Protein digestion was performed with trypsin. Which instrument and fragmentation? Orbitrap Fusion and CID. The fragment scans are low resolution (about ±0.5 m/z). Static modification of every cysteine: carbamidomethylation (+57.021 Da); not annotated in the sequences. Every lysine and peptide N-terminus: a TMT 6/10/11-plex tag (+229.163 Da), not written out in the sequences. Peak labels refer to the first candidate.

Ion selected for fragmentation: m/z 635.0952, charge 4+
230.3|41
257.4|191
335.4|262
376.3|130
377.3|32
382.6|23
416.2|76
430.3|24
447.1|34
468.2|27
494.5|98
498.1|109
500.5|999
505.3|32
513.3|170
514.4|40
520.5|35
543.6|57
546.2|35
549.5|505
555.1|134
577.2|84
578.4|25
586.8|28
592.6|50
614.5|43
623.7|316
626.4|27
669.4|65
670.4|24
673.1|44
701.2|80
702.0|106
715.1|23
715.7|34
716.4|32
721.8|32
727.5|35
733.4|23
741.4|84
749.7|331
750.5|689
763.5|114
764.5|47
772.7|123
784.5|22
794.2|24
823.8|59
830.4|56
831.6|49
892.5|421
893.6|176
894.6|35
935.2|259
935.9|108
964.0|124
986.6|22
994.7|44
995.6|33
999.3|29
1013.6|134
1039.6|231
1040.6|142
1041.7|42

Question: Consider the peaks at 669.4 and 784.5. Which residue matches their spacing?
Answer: The match is aspartate (D): gap 115.1, residue mass 115.0.

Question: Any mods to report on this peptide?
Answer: No reportable modification.

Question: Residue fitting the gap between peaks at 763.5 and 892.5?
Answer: For a gap of 129.0, the match is glutamate (E), with residue mass 129.0.

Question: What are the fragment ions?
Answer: [(376.3, "y1 +K"), (513.3, "y2 +H"), (257.4, "y2^2"), (669.4, "y4 +GV"), (335.4, "y4^2"), (784.5, "y5 +D"), (994.7, "y7 +PL"), (498.1, "y7^2"), (555.1, "y8^2 +N"), (623.7, "y9^2 +H"), (673.1, "y10^2 +V"), (749.7, "y12^2 +PG"), (500.5, "y12^3"), (549.5, "y13^3 +F"), (430.3, "b2 +LS"), (577.2, "b3 +F"), (763.5, "b5 +GE"), (892.5, "b6 +E"), (1039.6, "b7 +F"), (772.7, "b12^2"), (935.2, "b15^2 +PLD"), (964.0, "b16^2 +G"), (377.3, "y1 M+1"), (514.4, "y2 M+1"), (578.4, "b3 M+1"), (670.4, "y4 M+1"), (764.5, "b5 M+1"), (893.6, "b6 M+1"), (995.6, "y7 M+1"), (1040.6, "b7 M+1")]

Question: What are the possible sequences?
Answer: {"LSFGEEFPGVHNPLDGVHK": "99%"}

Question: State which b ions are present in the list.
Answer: b2, b3, b5, b6, b7, b12, b15 and b16.

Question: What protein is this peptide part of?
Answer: Endoplasmic reticulum-Golgi intermediate compartment protein 3 (PAPYR_286, A0ABQ8UZP4), residues 274 to 292.